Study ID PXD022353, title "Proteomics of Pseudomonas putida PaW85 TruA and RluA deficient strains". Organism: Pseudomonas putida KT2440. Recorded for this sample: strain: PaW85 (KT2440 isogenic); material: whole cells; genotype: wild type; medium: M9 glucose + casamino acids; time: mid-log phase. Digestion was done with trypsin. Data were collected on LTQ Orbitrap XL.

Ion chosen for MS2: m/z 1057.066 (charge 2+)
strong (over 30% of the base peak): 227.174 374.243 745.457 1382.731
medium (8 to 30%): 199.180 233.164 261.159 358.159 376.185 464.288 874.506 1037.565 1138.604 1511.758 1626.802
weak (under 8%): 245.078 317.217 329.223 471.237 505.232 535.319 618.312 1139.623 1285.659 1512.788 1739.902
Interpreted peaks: 199.180: a2; 227.174: b2; 233.164: int LF-CO; 245.078: int DE; 261.159: int LF; 317.217: y3; 358.159: int LDE; 374.243: b3; 376.185: int FLD; 464.288: y4; 535.319: y5; 745.457: y7; 874.506: y8; 1037.565: y9; 1138.604: y10; 1285.659: y11; 1382.731: y12; 1511.758: y13; 1626.802: y14; 1739.902: y15
Best hit: LLFLDEPFTYEPLAFGLK (very high, 99%)
Mods: none | Chemical formula: C105H153N19O27 | Monoisotopic mass: 2112.1183 Da | Explained intensity: 93% | Backbone bonds with an ion: 13 of 17 | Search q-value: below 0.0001 | Observed mass: 2112.117 Da